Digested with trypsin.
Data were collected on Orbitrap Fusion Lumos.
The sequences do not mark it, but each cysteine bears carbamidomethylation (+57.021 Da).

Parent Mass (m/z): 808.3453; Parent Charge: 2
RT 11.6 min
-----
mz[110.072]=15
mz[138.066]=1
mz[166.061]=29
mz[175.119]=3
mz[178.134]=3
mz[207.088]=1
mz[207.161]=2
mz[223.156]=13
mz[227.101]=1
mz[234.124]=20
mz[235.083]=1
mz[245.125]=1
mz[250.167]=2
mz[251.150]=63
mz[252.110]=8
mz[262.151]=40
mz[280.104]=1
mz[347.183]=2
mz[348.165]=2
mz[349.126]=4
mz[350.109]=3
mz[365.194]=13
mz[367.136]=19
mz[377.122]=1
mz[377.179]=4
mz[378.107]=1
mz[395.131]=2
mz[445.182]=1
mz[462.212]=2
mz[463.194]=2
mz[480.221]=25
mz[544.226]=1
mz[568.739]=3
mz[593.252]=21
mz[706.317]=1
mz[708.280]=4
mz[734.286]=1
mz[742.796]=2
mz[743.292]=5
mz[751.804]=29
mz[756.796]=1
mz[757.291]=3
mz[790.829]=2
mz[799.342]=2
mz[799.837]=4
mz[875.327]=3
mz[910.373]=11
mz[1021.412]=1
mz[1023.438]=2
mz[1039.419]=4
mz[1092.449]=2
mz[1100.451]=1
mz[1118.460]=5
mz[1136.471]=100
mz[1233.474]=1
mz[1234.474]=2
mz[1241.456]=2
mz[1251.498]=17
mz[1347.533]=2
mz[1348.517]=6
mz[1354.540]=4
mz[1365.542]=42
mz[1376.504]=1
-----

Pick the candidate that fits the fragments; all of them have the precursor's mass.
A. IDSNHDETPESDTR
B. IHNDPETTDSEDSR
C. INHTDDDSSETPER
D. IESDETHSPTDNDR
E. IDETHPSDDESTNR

IHNDPETTDSEDSR (B). Matched b and y ions by option: 2 for A, 18 for B, 4 for C, 2 for D and 2 for E.

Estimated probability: 0.99
Fragment assignments: y1 (175.119), y2 (262.151), y3 (377.179), y5 (593.252), y6 (708.280), y8 (910.373), y9 (1039.419), y10 (1136.471), y10(2+) (568.739), y11 (1251.498), y12 (1365.542), y13(2+) (751.804), b2 (251.150), b3 (365.194), b4 (480.221), b6 (706.317), b9 (1023.438), b12 (1354.540), y2-NH3 (245.125), y9-H2O (1021.412), y10-H2O (1118.460), y11-NH3 (1234.474), y12-H2O (1347.533), y12-NH3 (1348.517), y13-H2O(2+) (742.796), y13-NH3(2+) (743.292), b3-H2O (347.183), b3-NH3 (348.165), b4-H2O (462.212), b4-NH3 (463.194), a2 (223.156), precursor-H2O(2+) (799.342), precursor-NH3(2+) (799.837), PE internal (227.101), HN internal (252.110), HND internal (367.136), PETTD internal (544.226), immonium H (110.072)